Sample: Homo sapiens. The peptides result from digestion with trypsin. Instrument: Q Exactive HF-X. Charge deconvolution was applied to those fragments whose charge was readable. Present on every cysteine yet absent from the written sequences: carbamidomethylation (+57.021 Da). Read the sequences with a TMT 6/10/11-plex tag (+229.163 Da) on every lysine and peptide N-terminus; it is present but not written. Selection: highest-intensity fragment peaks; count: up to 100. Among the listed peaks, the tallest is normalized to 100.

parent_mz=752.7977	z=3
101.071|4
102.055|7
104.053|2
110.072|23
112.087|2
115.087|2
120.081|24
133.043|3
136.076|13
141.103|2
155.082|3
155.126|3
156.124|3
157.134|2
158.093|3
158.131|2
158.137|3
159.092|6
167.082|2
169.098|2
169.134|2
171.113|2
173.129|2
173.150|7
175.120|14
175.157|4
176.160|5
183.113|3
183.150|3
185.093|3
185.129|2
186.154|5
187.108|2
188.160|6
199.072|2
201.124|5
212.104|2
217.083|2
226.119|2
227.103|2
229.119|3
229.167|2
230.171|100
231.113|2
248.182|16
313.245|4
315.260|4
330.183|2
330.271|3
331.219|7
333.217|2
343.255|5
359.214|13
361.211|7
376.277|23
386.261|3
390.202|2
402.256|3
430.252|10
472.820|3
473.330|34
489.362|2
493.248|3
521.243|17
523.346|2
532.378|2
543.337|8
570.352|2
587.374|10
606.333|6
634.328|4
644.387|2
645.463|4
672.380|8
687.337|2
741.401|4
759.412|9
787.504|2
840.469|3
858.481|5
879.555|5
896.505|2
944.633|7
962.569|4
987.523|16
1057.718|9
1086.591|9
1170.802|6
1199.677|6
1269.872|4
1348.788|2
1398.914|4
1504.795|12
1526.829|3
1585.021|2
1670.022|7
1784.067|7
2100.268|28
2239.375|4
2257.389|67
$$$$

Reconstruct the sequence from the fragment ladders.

The precursor at m/z 752.7977, charge 3+, has a neutral mass of 2255.371 Da.

y ladder from the C-terminus, baseline water + proton = 19.018:
y1 376.277: +357.259 = K(+229.16)
y2 473.330: +97.053 = P
y3 587.374: +114.044 = N
y4 944.633: +357.259 = K(+229.16)
y5 1057.718: +113.085 = L/I
y6 1170.802: +113.084 = L/I
y7 1269.872: +99.070 = V
y8 1398.914: +129.042 = E
y10 1585.021: +186.107 = a gap that may be S + V (this step gives no order)
The gap from the last y ion to the whole peptide (MH+) is 671.36, which corresponds to an unread stretch

b ladder, starting at 1.007 for a proton, read from the N-terminus:
b1 359.214: +358.207 = E with the terminal +229.16
b2 430.252: +71.038 = A
b3 543.337: +113.085 = L/I
b4 672.380: +129.043 = E
b5 759.412: +87.032 = S
b6 858.481: +99.069 = V
b7 987.523: +129.042 = E
b8 1086.591: +99.068 = V
b9 1199.677: +113.086 = L/I
b11 1670.022: +470.345 = a gap that may be K(+229.16) + L/I (this step gives no order)
b12 1784.067: +114.045 = N
Gap between the last b ion and the whole peptide (MH+, less water): 454.30 = a gap that may be K(+229.16) + P (this step gives no order)

matched_peptide = EALESVEVLIKNPK; calculated_mass = 2255.371 Da. Note that the steps do not separate L from I.

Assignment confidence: high
Annotation:
  102.055 imm. E
  230.171 intact tag
  331.219 a1+
  359.214 b1+
  376.277 y1+
  402.256 a2+
  430.252 b2+
  472.820 y4++
  473.330 y2+
  543.337 b3+
  570.352 y3-NH3+
  587.374 y3+
  644.387 a4+
  672.380 b4+
  741.401 b5-H2O+
  759.412 b5+
  840.469 b6-H2O+
  858.481 b6+
  944.633 y4+
  987.523 b7+
  1057.718 y5+
  1086.591 b8+
  1170.802 y6+
  1199.677 b9+
  1269.872 y7+
  1398.914 y8+
  1585.021 y10+
  1670.022 b11+
  1784.067 b12+